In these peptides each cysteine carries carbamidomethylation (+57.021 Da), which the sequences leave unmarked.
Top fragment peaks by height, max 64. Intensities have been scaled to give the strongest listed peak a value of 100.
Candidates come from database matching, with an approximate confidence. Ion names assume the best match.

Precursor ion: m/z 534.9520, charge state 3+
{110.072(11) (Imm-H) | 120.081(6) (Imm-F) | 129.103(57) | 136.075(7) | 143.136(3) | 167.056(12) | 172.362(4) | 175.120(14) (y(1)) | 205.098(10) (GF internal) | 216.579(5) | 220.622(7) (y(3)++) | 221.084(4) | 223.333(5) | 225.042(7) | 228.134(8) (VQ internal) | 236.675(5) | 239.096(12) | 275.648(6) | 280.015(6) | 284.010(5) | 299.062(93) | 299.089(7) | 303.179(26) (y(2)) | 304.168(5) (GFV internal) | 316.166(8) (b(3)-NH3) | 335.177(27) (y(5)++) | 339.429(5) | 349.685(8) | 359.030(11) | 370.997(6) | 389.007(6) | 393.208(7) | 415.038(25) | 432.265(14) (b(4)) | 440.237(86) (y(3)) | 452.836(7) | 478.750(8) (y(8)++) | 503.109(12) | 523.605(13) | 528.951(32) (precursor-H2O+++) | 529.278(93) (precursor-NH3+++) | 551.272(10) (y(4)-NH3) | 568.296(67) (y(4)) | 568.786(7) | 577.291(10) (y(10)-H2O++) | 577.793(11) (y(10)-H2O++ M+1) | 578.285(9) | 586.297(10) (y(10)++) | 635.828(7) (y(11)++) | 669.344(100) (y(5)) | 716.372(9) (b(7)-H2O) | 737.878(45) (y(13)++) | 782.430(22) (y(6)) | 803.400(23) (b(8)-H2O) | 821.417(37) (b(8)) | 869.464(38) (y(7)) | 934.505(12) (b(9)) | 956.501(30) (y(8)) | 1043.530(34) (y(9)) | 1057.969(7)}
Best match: KGFVQSSSLTQHQR 99%
Modifications: none
Molecular formula: C68H111N23O22
Error: +4.2 ppm
Intensity explained: 69%
Taxon: Homo sapiens
Precursor neutral mass: 1601.834 Da
Residues the ladder does not order: G2-F3

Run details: Organism: Homo sapiens. MS2 fragmentation method: HCD.